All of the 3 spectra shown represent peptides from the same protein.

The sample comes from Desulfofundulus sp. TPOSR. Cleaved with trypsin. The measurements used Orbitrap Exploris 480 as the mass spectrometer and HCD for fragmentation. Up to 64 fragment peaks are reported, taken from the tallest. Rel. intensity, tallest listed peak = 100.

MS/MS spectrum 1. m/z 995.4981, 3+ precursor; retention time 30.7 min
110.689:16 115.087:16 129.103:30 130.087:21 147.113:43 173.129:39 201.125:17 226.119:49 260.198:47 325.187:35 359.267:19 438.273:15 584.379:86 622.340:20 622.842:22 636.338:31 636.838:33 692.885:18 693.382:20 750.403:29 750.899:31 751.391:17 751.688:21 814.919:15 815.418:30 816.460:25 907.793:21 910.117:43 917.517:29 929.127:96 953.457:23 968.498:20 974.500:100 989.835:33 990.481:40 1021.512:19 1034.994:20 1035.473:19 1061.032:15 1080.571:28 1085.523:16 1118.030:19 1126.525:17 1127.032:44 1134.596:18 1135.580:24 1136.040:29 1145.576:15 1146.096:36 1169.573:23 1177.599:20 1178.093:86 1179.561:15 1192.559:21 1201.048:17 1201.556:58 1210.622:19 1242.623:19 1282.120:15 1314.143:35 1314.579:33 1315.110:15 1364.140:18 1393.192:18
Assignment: SLGPFEPHRLHLDEM(ox)EYTTMPQVLK, probability 99%
Annotated peaks:
584.379 y5
260.198 y2
1127.032 b19-NH3++
147.113 y1
173.129 a2
325.187 int(PQV)
989.835 p-NH3+++
636.838 b11++ M+1
636.338 b11++
750.899 b13++ M+1
129.103 y1-H2O
750.403 b13++
917.517 y8
1080.571 y9
816.460 y7
1192.559 b20-NH3++
130.087 y1-NH3
693.382 b12++ M+1
1177.599 y19++
1021.512 b9
359.267 y3
1134.596 b10
692.885 b12++
1364.140 y22++
1126.525 b19-H2O++
1201.048 b20++
201.125 b2
438.273 int(PQVL)
814.919 b14++

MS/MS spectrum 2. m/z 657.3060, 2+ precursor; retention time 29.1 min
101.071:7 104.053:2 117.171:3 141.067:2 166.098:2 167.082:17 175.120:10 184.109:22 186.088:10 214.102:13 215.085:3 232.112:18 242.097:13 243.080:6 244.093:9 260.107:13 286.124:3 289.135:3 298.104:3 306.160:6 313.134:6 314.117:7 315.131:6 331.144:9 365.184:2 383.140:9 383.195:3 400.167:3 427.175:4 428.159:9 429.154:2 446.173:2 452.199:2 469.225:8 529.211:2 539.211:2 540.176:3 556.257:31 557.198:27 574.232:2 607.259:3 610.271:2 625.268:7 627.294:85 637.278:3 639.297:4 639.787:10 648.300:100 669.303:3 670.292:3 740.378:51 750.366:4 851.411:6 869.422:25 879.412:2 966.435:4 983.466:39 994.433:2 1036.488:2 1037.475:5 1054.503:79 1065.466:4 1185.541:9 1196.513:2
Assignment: QMANEIASYMR, probability 99%
Annotated peaks:
648.300 p-H2O++
627.294 y5
1054.503 y9
740.378 y6
983.466 y8
556.257 y4
869.422 y7
232.112 a2
260.107 b2
242.097 b2-H2O
175.120 y1
186.088 int(AN)
331.144 b3
1185.541 y10
244.093 int(NE)
428.159 b4-NH3
469.225 y3
101.071 a1
314.117 b3-NH3
243.080 b2-NH3
851.411 y7-H2O
313.134 b3-H2O
306.160 y2
315.131 int(ANE)
1037.475 y9-NH3
427.175 b4-H2O
966.435 y8-NH3
289.135 y2-NH3
669.303 b6-H2O
670.292 b6-NH3
574.232 b5
610.271 y5-NH3
104.053 imm M
452.199 y3-NH3
446.173 int(MANE)
1036.488 y9-H2O

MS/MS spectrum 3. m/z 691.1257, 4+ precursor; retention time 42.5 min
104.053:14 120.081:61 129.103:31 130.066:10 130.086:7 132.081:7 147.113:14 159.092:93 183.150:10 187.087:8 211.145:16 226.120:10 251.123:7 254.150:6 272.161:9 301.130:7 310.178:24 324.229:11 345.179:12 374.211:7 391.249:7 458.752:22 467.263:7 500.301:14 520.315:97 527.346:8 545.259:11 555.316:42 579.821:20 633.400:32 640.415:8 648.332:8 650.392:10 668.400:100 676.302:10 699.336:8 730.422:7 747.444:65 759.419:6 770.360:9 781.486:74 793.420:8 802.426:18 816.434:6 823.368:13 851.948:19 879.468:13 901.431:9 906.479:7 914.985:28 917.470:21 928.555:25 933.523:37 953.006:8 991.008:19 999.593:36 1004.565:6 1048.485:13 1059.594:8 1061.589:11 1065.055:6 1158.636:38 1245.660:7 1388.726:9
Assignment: KSEPIIIFMADKTEPGAWNLPLYK, probability 99%
Annotated peaks:
668.400 b6
520.315 y4
159.092 imm W
781.486 b7
747.444 y6
120.081 imm F
555.316 b5
1158.636 y10
933.523 y7
633.400 y5
129.103 y1-H2O
914.985 b17++
928.555 b8
310.178 y2
458.752 y7-NH3++
917.470 y16++
579.821 y10++
851.948 y15++
991.008 y17++
802.426 b14++
211.145 int(PI)
147.113 y1
104.053 imm M
879.468 b16++
345.179 b3
324.229 int(PII)
1061.589 y9
650.392 b6-H2O
183.150 int(PI-CO)
226.120 int(PGA)
1388.726 y12
793.420 b14-H2O++
1059.594 b9
730.422 y6-NH3
906.479 b17-NH3++
301.130 int(WN)
1245.660 b11
130.086 y1-NH3
391.249 b7++
374.211 int(PLY)
467.263 y7++
1004.565 y8
816.434 y14++
1065.055 b19++

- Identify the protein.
  Fructose-1,6-bisphosphate aldolase/phosphatase (fbp, A0A1M6EZI1, Desulfofundulus thermosubterraneus).

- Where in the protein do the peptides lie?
  KSEPIIIFMADKTEPGAWNLPLYK (120-143), QMANEIASYMR (319-329), SLGPFEPHRLHLDEMEYTTMPQVLK (330-354).

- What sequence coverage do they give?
  60 of 364 residues; coverage 16%.